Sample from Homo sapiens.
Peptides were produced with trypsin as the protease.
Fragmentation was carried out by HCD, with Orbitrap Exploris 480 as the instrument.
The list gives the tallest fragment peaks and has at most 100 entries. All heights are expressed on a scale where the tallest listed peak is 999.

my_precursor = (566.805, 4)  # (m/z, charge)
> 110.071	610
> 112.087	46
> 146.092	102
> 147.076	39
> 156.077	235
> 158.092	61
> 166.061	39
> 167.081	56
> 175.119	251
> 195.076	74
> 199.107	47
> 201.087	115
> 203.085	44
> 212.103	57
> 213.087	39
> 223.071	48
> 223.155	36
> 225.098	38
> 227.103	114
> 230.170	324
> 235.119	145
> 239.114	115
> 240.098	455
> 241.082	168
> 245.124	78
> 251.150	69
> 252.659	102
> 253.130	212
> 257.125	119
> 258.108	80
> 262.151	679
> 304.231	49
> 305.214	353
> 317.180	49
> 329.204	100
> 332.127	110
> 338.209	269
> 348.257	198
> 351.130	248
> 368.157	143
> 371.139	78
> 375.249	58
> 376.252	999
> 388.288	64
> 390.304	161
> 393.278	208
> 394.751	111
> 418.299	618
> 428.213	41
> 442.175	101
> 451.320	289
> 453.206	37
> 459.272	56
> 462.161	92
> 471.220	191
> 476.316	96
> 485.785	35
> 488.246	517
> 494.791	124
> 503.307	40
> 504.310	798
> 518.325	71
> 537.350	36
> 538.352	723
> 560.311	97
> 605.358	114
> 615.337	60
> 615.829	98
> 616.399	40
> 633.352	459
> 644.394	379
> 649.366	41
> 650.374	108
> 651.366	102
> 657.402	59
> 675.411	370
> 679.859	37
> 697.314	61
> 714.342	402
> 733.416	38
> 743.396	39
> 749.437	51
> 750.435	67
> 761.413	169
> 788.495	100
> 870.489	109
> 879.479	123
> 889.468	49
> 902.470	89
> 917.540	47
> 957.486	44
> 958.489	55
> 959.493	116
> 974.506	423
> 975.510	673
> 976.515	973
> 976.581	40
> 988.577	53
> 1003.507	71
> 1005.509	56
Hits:
* [TMTpro]-AQEQQQQMAELHSK[TMTpro]	99%
Mods: a TMTpro tag on the N-terminus and a TMTpro tag on K14
Formula: C83[13C]14H160N24[15N]4O31S
Theoretical neutral mass: 2263.1876 Da
Bond coverage: 12 of 13
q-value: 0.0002
From protein: Ribosome-binding protein 1 (RRBP1, Q9P2E9)
Residues: 908-921
Taxon: Homo sapiens
Precursor neutral mass: 2263.191 Da
Interpreted peaks:
m/z 451.320: y(1)
m/z 538.352: y(2)
m/z 675.411: y(3)
m/z 338.209: y(3)++
m/z 788.495: y(4)
m/z 394.751: y(4)++
m/z 917.540: y(5)
m/z 459.272: y(5)++
m/z 988.577: y(6)
m/z 494.791: y(6)++
m/z 560.311: y(7)++
m/z 376.252: b(1)
m/z 504.310: b(2)
m/z 633.352: b(3)
m/z 761.413: b(4)
m/z 889.468: b(5)
m/z 657.402: y(3)-H2O
m/z 329.204: y(3)-H2O++
m/z 485.785: y(6)-H2O++
m/z 615.829: y(8)-NH3++
m/z 679.859: y(9)-NH3++
m/z 615.337: b(3)-H2O
m/z 743.396: b(4)-H2O
m/z 348.257: a(1)
m/z 476.316: a(2)
m/z 605.358: a(3)
m/z 733.416: a(4)
m/z 332.127: internal MAE
m/z 110.071: imm H
m/z 305.214: tag ion